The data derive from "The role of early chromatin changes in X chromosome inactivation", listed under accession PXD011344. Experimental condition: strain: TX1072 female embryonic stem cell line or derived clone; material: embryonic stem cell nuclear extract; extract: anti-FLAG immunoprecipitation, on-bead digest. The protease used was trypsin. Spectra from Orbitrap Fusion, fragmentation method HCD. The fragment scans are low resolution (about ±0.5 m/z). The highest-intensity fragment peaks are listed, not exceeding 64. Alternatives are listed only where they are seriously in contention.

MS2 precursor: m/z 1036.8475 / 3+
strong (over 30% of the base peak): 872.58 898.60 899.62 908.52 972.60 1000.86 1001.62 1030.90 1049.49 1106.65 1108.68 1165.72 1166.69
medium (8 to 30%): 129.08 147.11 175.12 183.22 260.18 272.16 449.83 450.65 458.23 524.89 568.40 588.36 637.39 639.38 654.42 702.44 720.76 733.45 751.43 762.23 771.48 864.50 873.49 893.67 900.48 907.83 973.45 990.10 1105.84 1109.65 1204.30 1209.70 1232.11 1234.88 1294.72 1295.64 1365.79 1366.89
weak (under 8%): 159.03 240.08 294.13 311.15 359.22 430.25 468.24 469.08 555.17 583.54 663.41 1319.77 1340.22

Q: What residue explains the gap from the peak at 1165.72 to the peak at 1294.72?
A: Observed difference: 129.00. Matching residue: glutamate (E). Residue mass: 129.04.

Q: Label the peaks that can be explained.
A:
147.11: y(1) +K
260.18: y(2) +L
359.22: y(3) +V
430.25: y(4) +A
588.36: y(6) +SA
702.44: y(7) +N
898.60: y(9) +PV
449.83: y(9)²⁺
1108.68: y(11) +PL
555.17: y(11)²⁺
1165.72: y(12) +G
583.54: y(12)²⁺
1294.72: y(13) +E
1365.79: y(14) +A
294.13: b(2) +HR
637.39: b(5) +TLE
751.43: b(6) +N
468.24: b(8)²⁺ +SP
524.89: b(9)²⁺ +I
568.40: b(10)²⁺ +S
663.41: b(12)²⁺ +SC
720.76: b(13)²⁺ +D
771.48: b(14)²⁺ +T
872.58: b(16)²⁺ +SD
907.83: b(17)²⁺ +A
972.60: b(18)²⁺ +E
1000.86: b(19)²⁺ +G
1049.49: b(20)²⁺ +P
1105.84: b(21)²⁺ +L
1204.30: b(23)²⁺ +PV
1340.22: b(26)²⁺ +NSA
129.08: y(1)-H2O
733.45: b(6)-H2O
1295.64: b(25)-H2O²⁺
1366.89: b(27)-H2O²⁺
899.62: y(9)+i
1109.65: y(11)+i
1166.69: y(12)+i

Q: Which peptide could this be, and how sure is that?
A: HRTLENSPISSCDTSDAEGPLPVNSAAVLK - near certain

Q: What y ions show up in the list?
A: y1, y2, y3, y4, y6, y7, y9, y11, y12, y13 and y14.